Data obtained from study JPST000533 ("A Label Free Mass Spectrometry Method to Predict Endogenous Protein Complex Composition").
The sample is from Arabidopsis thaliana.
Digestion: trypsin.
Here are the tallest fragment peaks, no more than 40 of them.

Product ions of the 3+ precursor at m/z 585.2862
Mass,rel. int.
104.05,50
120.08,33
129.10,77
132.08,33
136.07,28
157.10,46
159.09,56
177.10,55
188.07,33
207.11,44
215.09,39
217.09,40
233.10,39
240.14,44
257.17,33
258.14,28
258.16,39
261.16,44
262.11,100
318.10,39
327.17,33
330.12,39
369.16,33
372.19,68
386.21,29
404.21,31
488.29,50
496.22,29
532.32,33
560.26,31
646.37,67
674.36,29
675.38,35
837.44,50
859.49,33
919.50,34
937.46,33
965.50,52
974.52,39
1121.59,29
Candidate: MEGVESFDVDIKEQK (90%)
Modified residues: none | Bonds covered: 5 of 14 | Residues the ladder does not order: M1-S6, V9-I11, E13-K15
Fragment matches: 104.05 is imm. M, 120.08 is imm. F, 258.14 is y2-NH3, 404.21 is y3, 532.32 is y4, 859.49 is y7, 974.52 is y8, 1121.59 is y9